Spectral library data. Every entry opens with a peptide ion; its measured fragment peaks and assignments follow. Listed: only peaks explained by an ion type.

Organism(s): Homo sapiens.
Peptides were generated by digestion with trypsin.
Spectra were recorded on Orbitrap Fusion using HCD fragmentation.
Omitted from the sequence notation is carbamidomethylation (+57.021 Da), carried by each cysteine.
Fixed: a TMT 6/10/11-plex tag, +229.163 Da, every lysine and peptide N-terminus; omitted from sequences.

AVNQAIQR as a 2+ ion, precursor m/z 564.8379
101.07 : 71 = imm Q
112.09 : 84 = imm R-17
158.09 : 117 = y1-17
175.12 : 989 = y1
230.17 : 694 = tag ion
273.21 : 172 = a1
286.15 : 312 = y2-17
301.21 : 351 = b1
303.18 : 79 = y2
372.28 : 87 = a2
400.28 : 242 = b2
487.30 : 121 = y4
514.32 : 191 = b3
555.83 : 140 = precursor-18^2+
556.33 : 377 = precursor-17^2+
614.38 : 69 = a4
615.36 : 55 = y5
642.38 : 501 = b4
685.42 : 88 = a5
713.42 : 999 = b5
729.40 : 320 = y6
798.51 : 51 = a6
826.50 : 577 = b6
828.47 : 388 = y7
954.56 : 244 = b7
Certainty: near certain, 99%

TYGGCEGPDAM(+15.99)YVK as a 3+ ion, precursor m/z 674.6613
102.05 : 64 = imm E
133.04 : 63 = imm C(cam)
136.08 : 124 = imm Y
155.08 : 43 = int(GP)
185.09 : 38 = int(PD-28)
213.09 : 311 = int(PD)
219.08 : 59 = int(AM(+15.99))
230.17 : 171 = tag ion
266.11 : 62 = int(EGP-18)
270.11 : 341 = int(GPD)
283.11 : 58 = int(M(+15.99)Y-28)
284.12 : 184 = int(EGP)
290.08 : 32 = int(CE)
311.11 : 24 = int(M(+15.99)Y)
331.22 : 88 = b1
341.15 : 53 = int(GPDA)
347.10 : 26 = int(GCE)
361.23 : 50 = y4-64^2+
376.28 : 925 = y1
393.22 : 25 = y4^2+
399.15 : 64 = int(EGPD)
410.18 : 21 = int(M(+15.99)YV)
431.16 : 75 = int(PDAM(+15.99))
475.34 : 890 = y2
494.28 : 128 = b2
502.78 : 43 = y7-64^2+
531.29 : 34 = y8-64^2+
534.78 : 100 = y7^2+
551.30 : 151 = b3
563.29 : 28 = y8^2+
608.32 : 324 = b4
638.41 : 999 = y3
653.33 : 179 = precursor-64^3+
721.45 : 284 = y4-64
740.36 : 168 = a5
768.36 : 534 = b5
785.44 : 226 = y4
792.48 : 128 = y5-64
856.48 : 103 = y5
869.40 : 200 = a6
897.40 : 764 = b6
907.51 : 79 = y6-64
926.42 : 35 = a7
936.41 : 123 = b7-18
954.42 : 829 = b7
971.51 : 67 = y6
1004.56 : 61 = y7-64
1061.58 : 24 = y8-64
1148.48 : 39 = b9-18
1166.50 : 273 = b9
1219.53 : 21 = b10-18
1237.54 : 122 = b10
1384.57 : 37 = b11
Certainty: near certain, 99%

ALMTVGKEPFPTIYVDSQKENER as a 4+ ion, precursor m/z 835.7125
136.08 : 65 = imm Y
175.12 : 192 = y1
199.11 : 34 = int(PT)
230.17 : 339 = tag ion
273.21 : 60 = a1
301.21 : 163 = b1
414.29 : 131 = b2
418.20 : 123 = y3
544.33 : 35 = int(GKE)
545.33 : 135 = b3
547.25 : 36 = y4
560.30 : 999 = y7^2+
580.37 : 198 = b7^2+
644.89 : 722 = b8^2+
646.38 : 144 = b4
693.42 : 69 = b9^2+
745.45 : 111 = b5
748.88 : 91 = y10^2+
766.95 : 490 = b10^2+
802.47 : 55 = b6
805.42 : 41 = y11^2+
831.21 : 151 = precursor-18^4+
831.46 : 301 = precursor-17^4+
831.71 : 372 = precursor-17^4+ 13C
846.79 : 35 = y17^3+
857.00 : 106 = b12-18^2+
865.80 : 105 = y18^3+
866.00 : 179 = b12^2+
898.83 : 47 = y19^3+
904.47 : 431 = y13^2+
913.54 : 36 = b13-18^2+
922.54 : 145 = b13^2+
932.51 : 81 = y20^3+
974.87 : 48 = b20^3+
976.19 : 102 = y21^3+
1004.08 : 109 = b14^2+
1013.88 : 107 = y22^3+
1026.54 : 413 = y15^2+
1091.06 : 48 = y16^2+
1111.12 : 255 = b16^2+
1119.60 : 98 = y7
1217.59 : 47 = y8-17
1234.62 : 86 = y8
1288.78 : 41 = b8
1298.19 : 36 = y18^2+
1333.69 : 53 = y9
1496.76 : 76 = y10
1807.94 : 49 = y13
Certainty: near certain, 99%

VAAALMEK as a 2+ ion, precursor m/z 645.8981
230.17 : 999 = tag ion
301.24 : 222 = a1
329.24 : 294 = b1
376.28 : 552 = y1
400.28 : 225 = b2
443.32 : 43 = a3
471.31 : 217 = b3
487.31 : 42 = y2-18
505.32 : 170 = y2
542.35 : 238 = b4
636.36 : 172 = y3
636.89 : 40 = precursor-18^2+
655.43 : 205 = b5
749.45 : 161 = y4
786.48 : 105 = b6
820.48 : 168 = y5
915.52 : 123 = b7
962.56 : 383 = y7
Certainty: near certain, 99%